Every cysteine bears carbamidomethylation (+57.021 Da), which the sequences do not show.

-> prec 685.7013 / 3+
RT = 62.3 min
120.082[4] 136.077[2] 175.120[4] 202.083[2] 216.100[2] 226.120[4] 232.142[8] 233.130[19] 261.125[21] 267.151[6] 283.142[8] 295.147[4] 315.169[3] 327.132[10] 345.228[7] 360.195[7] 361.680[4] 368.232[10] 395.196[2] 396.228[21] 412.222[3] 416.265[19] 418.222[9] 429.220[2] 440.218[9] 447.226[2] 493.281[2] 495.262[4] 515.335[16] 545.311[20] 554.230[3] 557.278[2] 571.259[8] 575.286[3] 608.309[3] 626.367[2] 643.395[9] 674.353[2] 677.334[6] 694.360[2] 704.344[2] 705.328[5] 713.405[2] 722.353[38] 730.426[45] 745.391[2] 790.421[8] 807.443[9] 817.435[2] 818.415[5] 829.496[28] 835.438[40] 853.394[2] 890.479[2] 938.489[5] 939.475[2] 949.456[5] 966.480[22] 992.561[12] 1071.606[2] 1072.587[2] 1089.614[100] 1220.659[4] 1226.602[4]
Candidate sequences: {"PQGIPN(+0.98)NLMPYVSQVAIGR": "fairly high, 90%", "PQGIPNN(+0.98)LMPYVSQVAIGR": "very low, 5%"}
Modifications: deamidation on N6 | Error: +9.8 ppm | Matched intensity: 90% | Bonds covered: 17 of 18 | Organism: Homo sapiens
Annotated peaks (best match): 136.077: imm. Y, 175.120: y1+, 216.100: SQ internal, 226.120: b2+, 232.142: y2+, 233.130: PY-CO internal, 261.125: PY internal, 283.142: b3+, 315.169: VSQ internal, 327.132: PN(+0.98)N internal, 345.228: y3+, 360.195: PYV internal, 368.232: a4+, 396.228: b4+, 416.265: y4+, 440.218: IPN(+0.98)N internal, 447.226: PYVS internal, 493.281: b5+, 515.335: y5+, 545.311: y10++, 571.259: PN(+0.98)NLM internal, 575.286: PYVSQ internal, 608.309: b6+, 626.367: y6-NH3+, 643.395: y6+, 674.353: PYVSQV internal, 694.360: a7+, 704.344: b7-H2O+, 705.328: b7-NH3+, 713.405: y7-NH3+, 722.353: b7+, 730.426: y7+, 807.443: a8+, 817.435: b8-H2O+, 818.415: b8-NH3+, 829.496: y8+, 835.438: b8+, 938.489: a9+, 949.456: b9-NH3+, 966.480: b9+, 992.561: y9+, 1071.606: y10-H2O+, 1072.587: y10-NH3+, 1089.614: y10+, 1220.659: y11+, 1226.602: b11+

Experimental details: The sample material stems from Homo sapiens. The experiment used HCD for fragmentation.